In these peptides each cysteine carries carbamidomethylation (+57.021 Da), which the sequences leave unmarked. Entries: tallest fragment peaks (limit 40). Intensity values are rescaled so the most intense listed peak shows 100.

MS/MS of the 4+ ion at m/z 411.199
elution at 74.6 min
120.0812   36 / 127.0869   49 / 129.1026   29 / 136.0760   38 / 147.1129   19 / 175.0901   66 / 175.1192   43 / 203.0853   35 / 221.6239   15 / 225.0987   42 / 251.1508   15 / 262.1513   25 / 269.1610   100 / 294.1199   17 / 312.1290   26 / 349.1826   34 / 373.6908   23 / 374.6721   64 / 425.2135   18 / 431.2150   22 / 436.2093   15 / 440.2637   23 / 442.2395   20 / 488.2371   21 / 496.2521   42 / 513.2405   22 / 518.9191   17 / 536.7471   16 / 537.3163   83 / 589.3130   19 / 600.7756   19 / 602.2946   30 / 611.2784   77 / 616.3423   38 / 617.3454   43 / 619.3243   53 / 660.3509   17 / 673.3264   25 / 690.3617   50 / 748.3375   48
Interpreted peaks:
* 175.1192 = y1 +R
* 262.1513 = y2 +S
* 349.1826 = y3 +S
* 496.2521 = y4 +F
* 611.2784 = y5 +D
* 748.3375 = y6 +H
* 374.6721 = y6^2+
* 431.2150 = y7^2+ +I
* 488.2371 = y8^2+ +N
* 518.9191 = y13^3+
* 312.1290 = b3 +SSH
* 425.2135 = b4 +L
* 536.7471 = y9-17^2+
* 600.7756 = y10-17^2+
* 294.1199 = b3-18
* 120.0812 = F immonium
First choice: SSHLQNNIHDFSSR (confidence 99%)
Modifications: none
Molecular formula: C68H104N24O24
Calculated monoisotopic mass: 1640.7655 Da
Explained intensity: 38%
Backbone bonds with an ion: 11 of 13
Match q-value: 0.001
Observed mass: 1640.767 Da
Residues the ladder does not order: S2-H3, Q5-N6

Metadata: Recorded for this sample: organism: Synechococcus; treatment: cyanophage infection. Digestion: trypsin. For these measurements the instrument was Q Exactive and fragmentation was done by HCD.